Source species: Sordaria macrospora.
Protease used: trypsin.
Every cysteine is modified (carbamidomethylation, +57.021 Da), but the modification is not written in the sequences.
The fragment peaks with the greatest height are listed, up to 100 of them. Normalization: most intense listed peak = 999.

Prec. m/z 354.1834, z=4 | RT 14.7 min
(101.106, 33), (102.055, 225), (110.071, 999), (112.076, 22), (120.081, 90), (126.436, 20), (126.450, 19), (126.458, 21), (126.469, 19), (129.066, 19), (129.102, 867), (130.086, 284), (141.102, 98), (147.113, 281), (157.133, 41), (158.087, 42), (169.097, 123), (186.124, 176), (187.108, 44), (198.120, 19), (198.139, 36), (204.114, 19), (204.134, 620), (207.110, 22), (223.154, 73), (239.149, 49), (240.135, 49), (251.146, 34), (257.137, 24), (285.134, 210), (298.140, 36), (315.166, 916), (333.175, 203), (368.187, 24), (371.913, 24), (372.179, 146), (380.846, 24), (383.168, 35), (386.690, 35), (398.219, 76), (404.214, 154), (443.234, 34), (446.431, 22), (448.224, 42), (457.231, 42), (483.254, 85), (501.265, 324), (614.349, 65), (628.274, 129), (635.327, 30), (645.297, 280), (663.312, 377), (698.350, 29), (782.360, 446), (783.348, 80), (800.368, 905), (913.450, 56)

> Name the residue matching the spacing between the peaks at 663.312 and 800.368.
The residue matching the gap of 137.056 is histidine (H), residue mass 137.059.

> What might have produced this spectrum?
KQDGSFHIPAEGK (99%)

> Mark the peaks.
a1 (101.106) | imm. E (102.055) | imm. H (110.071) | b2-H2O++ (120.081) | y1-H2O (129.102) | y1-NH3 (130.086) | int(PA-CO) (141.102) | y1 (147.113) | y3-H2O++ (158.087) | int(PA) (169.097) | y2-H2O (186.124) | y2-NH3 (187.108) | y2 (204.134) | b2-H2O (239.149) | b2-NH3 (240.135) | int(FH-CO) (257.137) | int(FH) (285.134) | int(PAE) (298.140) | y3-H2O (315.166) | y3 (333.175) | int(FHI) (398.219) | y4 (404.214) | b8-H2O++ (448.224) | b8++ (457.231) | y5-H2O (483.254) | y5 (501.265) | y6 (614.349) | b6-H2O (645.297) | b6 (663.312) | b7-H2O (782.360) | b7-NH3 (783.348) | b7 (800.368) | b8 (913.450)

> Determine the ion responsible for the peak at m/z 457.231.
At m/z 457.231: b8++, corresponding to the first 8 residues (KQDGSFHI), charge 2+.